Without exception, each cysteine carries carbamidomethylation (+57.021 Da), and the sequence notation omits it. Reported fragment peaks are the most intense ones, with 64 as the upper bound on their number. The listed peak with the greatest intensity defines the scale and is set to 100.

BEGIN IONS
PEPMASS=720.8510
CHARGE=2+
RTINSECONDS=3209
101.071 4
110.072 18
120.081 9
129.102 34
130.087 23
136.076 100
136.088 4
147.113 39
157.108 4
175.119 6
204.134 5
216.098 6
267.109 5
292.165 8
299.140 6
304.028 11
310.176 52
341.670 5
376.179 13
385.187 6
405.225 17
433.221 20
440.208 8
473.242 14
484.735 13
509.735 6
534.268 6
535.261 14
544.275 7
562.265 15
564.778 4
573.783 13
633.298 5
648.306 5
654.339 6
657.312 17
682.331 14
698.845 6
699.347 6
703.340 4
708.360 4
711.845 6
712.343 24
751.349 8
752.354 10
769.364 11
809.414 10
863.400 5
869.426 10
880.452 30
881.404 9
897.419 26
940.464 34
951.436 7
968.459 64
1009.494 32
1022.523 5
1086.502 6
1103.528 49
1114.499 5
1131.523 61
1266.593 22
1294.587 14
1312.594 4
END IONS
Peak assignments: 101.071: imm(Q) | 120.081: imm(F) | 129.102: y1-18 | 130.087: y1-17 | 136.076: imm(Y) | 147.113: y1 | 216.098: int(SQ) | 292.165: y2-18 | 310.176: y2 | 341.670: b5(2+) | 376.179: b6-18(2+) | 385.187: b6(2+) | 440.208: b7-18(2+) | 473.242: y3 | 484.735: b8(2+) | 535.261: b4 | 544.275: y4 | 654.339: a5 | 682.331: b5 | 711.845: precursor-18(2+) | 712.343: precursor-17(2+) | 751.349: b6-18 | 769.364: b6 | 869.426: a7 | 897.419: b7 | 940.464: a8 | 951.436: b8-17 | 968.459: b8 | 1103.528: a9 | 1114.499: b9-17 | 1131.523: b9 | 1266.593: y10-18 | 1294.587: b10
Potential peptides:
#1 RTYNFSQAYYK (0.99)
Precursor mass error: +2.8 ppm | Share of listed intensity explained: 71% | Backbone bonds with an ion: 7 of 10 | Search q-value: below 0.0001 | Protein match: Amino acid ABC transporter (HCBAA847_0936, A0AAI8QGW9) | Protein's organism: Helicobacter cinaedi | Measured neutral mass: 1439.687 Da | Order taken from the database: R1-N4

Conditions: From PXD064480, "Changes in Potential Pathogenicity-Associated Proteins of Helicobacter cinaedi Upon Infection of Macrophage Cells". The sample was prepared from Helicobacter cinaedi CCUG 18818 = ATCC BAA-847. Conditions of this sample: strain: ATCC BAA-847. Proteolytic enzyme: trypsin. The mass spectrometer used for acquisition was Q Exactive HF.